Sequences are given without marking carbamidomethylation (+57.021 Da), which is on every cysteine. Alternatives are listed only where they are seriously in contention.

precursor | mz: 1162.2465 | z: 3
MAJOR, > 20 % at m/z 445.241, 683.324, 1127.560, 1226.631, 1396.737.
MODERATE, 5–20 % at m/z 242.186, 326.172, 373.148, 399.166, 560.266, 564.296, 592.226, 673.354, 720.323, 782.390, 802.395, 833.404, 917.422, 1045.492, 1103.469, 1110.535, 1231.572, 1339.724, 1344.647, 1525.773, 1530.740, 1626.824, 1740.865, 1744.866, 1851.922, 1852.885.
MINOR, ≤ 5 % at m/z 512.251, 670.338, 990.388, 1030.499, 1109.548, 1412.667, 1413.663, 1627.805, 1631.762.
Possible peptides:
- IKPDSEYPDWLWTLNTEGIVPLDELDPNSK, probability 99%
PTMs: none
Elemental formula: C159H238N36O52
Calculated monoisotopic mass: 3483.7086 Da
Precursor error: +2.6 ppm
Explained intensity: 87%
Cleavages seen: 21 of 29
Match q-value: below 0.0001
Protein's organism: Drosophila melanogaster
Marked peaks: 242.186 b2+, 326.172 internal-PLD, 399.166 internal-PDW, 445.241 y4+, 512.251 internal-PDWL, 560.266 y5+, 592.226 internal-PDSEY, 670.338 b6+, 673.354 y6+, 683.324 internal-PLDELD, 802.395 y7+, 833.404 b7+, 917.422 y8+, 1030.499 y9+, 1045.492 b9+, 1109.548 y10-H2O+, 1110.535 y10-NH3+, 1127.560 y10+, 1226.631 y11+, 1231.572 b10+, 1339.724 y12+, 1344.647 b11+, 1396.737 y13+, 1525.773 y14+, 1530.740 b12+, 1626.824 y15+, 1631.762 b13+, 1740.865 y16+, 1744.866 b14+

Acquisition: Biological source: Drosophila melanogaster. Recorded for this sample: material: flight muscle. Digested with trypsin. Spectra from Q Exactive HF, fragmentation method HCD.